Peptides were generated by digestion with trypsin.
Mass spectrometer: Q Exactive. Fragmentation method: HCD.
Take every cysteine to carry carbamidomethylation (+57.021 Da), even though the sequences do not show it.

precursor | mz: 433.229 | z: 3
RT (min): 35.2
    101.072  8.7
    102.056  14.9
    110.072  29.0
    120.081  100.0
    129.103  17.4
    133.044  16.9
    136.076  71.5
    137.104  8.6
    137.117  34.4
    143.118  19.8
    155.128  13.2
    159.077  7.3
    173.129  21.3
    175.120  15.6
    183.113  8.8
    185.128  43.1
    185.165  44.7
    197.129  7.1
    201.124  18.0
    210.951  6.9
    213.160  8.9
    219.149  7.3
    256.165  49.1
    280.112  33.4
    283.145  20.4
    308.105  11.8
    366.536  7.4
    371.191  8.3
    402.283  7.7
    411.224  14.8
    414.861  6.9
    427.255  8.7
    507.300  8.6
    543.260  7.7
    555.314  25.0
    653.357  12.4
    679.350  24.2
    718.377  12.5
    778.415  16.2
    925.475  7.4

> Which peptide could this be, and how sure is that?
VICFVGDK[Label:13C(6)15N(2)]DAR[Label:13C(6)15N(4)], very strong, 99%

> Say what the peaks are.
  120.081 immonium F
  133.044 immonium C(cam)
  185.128 y1+
  185.165 a2+
  213.160 b2+
  256.165 y2+
  371.191 y3+
  507.300 y4+
  543.260 y9++
  679.350 y6+
  778.415 y7+
  925.475 y8+

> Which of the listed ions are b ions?
b2.

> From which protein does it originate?
SWI/SNF-related matrix-associated actin-dependent regulator of chromatin subfamily A member 1 (SMARCA1, P28370, Homo sapiens), residues 260 to 270.

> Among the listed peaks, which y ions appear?
y1, y2, y3, y4, y6, y7, y8 and y9.

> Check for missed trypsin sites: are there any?
No missed sites.